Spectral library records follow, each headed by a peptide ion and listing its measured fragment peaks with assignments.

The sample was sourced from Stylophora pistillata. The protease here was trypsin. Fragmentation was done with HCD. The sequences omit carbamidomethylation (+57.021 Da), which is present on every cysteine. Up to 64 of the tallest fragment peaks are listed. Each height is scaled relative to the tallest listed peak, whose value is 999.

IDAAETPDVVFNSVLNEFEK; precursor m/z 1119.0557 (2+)
120.081:122 "immonium F" / 129.102:52 "y1-H2O" / 133.043:63
136.076:54 / 143.081:59 "int AA" / 187.071:63 "int DA"
187.144:31 / 191.103:56 / 201.087:87 "int AE"
201.124:62 "a2" / 211.143:49 / 213.087:123 "int PD"
229.118:135 "b2" / 258.109:130 "int DAA" / 272.123:56 "int AAE"
284.124:48 "int AET-H2O" / 300.155:270 "b3" / 302.136:67 "int AET"
312.156:134 "int PDV" / 325.187:53 / 326.170:31
359.203:32 / 371.194:84 "b4" / 386.151:33
387.149:219 "int DAAE" / 403.111:122 / 411.223:54 "int PDVV"
413.204:31 "int TPDV" / 423.228:95 "y3" / 441.197:30
454.229:88 / 455.216:53 / 470.186:227
472.233:43 / 488.195:110 / 500.236:77 "b5"
512.239:31 / 552.263:58 "y4" / 556.262:59
583.274:186 "b6-H2O" / 601.279:112 "b6" / 666.309:164 "y5"
779.400:235 "y6" / 818.914:77 "y14^2" / 852.890:51
869.439:48 "y15^2" / 878.458:67 "y7" / 894.408:48
901.419:59 / 918.449:62 / 949.963:106
950.457:150 / 965.492:135 "y8" / 1079.541:196 "y9"
1087.434:33 / 1226.601:448 "y10" / 1325.675:306 "y11"
1424.745:114 "y12" / 1539.773:66 "y13" / 1619.765:72
1636.822:999 "y14" / 1737.875:206 "y15" / 1738.846:61
1866.911:31 "y16"
Certainty: 99%

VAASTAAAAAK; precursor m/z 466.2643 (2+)
120.081:117 / 126.927:44 / 129.102:999 "y1-H2O"
130.086:126 "y1-NH3" / 136.076:140 / 141.102:26
143.082:27 "int AA" / 143.118:534 "a2" / 145.096:25
147.113:217 "y1" / 159.077:29 "int AS" / 171.113:594 "b2"
173.128:27 / 175.119:117 / 187.143:31
197.129:58 / 197.165:105 / 215.138:25
218.150:114 "y2" / 219.149:74 / 232.111:209
240.133:26 / 242.149:54 "b3" / 244.165:24
260.106:67 / 289.186:91 "y3" / 293.170:32 "y7-H2O^2"
313.147:24 / 360.223:78 "y4" / 384.184:26
401.211:30 / 409.715:60 / 431.261:92 "y5"
455.224:60 / 456.751:73 / 457.264:131 "precursor-H2O^2"
473.237:31 / 489.265:144 / 502.302:109 "y6"
526.260:59 / 531.323:27 / 544.270:59
576.299:137 / 584.387:92 / 597.294:31
603.343:178 "y7" / 617.361:57 / 618.319:93
620.266:25 / 671.425:165 / 672.418:64
688.402:26 / 689.381:310 / 690.379:408 "y8"
691.365:59 / 716.429:27 / 743.403:28 "y9-H2O"
761.414:571 "y9" / 784.430:24 / 802.470:161
803.458:67 / 814.424:27 / 818.430:30
832.452:276 "y10"
Certainty: 99%